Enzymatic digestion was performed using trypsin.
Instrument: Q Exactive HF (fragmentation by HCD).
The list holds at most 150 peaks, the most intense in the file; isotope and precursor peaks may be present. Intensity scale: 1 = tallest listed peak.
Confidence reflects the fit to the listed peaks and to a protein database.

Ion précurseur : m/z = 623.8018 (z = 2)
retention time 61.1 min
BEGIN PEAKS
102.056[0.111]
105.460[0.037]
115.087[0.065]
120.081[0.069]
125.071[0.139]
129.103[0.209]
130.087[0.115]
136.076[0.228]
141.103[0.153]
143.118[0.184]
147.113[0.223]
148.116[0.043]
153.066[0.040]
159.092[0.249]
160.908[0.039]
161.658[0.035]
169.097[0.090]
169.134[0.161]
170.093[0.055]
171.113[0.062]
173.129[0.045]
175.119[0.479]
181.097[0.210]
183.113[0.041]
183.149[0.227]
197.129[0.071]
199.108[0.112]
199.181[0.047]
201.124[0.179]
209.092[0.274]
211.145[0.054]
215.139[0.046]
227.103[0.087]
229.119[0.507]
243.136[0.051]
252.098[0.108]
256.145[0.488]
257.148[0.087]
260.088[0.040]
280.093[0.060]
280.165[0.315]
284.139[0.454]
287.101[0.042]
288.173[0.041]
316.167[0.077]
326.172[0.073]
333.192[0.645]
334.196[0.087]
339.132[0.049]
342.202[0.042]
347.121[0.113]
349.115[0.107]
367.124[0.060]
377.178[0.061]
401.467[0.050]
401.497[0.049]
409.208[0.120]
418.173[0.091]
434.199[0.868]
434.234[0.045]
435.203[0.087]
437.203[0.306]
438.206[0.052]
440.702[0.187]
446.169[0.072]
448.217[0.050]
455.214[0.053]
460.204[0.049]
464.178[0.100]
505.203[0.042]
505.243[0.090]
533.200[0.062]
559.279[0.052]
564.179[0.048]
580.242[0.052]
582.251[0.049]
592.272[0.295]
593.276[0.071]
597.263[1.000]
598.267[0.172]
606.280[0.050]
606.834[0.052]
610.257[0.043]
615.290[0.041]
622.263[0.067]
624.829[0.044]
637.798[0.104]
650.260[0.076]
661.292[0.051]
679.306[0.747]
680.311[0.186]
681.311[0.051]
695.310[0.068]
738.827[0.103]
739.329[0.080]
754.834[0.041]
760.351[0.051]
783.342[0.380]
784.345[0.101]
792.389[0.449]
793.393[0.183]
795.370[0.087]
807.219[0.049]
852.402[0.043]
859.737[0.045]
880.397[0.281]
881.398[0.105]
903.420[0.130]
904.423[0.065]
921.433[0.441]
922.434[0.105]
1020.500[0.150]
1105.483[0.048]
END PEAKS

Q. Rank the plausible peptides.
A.
  EPVELSSGDWK 99%

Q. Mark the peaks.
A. y1 at 147.113, y2 at 333.192, y3 at 448.217, y4 at 505.243, y5 at 592.272, y6 at 679.306, y7 at 792.389, y8 at 921.433, y9 at 1020.500, y10(2+) at 559.279, b2 at 227.103, b3 at 326.172, b4 at 455.214, y1-H2O at 129.103, y1-NH3 at 130.087, y2-NH3 at 316.167, y6-H2O at 661.292, y8-H2O at 903.420, b2-H2O at 209.092, b4-H2O at 437.203, a1 at 102.056, a2 at 199.108, p-NH3(2+) at 615.290, internal SGD at 260.088, internal VEL at 342.202, internal SSGD at 347.121, internal SGDW at 446.169, W immonium at 159.092, y1 M+1 at 148.116, y2 M+1 at 334.196, b4-H2O M+1 at 438.206, y5 M+1 at 593.276, y6 M+1 at 680.311, y6 M+2 at 681.311, y7 M+1 at 793.393, y8-H2O M+1 at 904.423, y8 M+1 at 922.434

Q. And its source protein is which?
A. HGL1 (AXX17_At3g25510, A0A178VA43, Arabidopsis thaliana), residues 851 to 861; it is shared, with other genes numbering 3.

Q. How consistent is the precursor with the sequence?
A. Calculated m/z: 623.8011; error: +1.1 ppm.

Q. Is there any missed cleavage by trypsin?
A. Count: 0.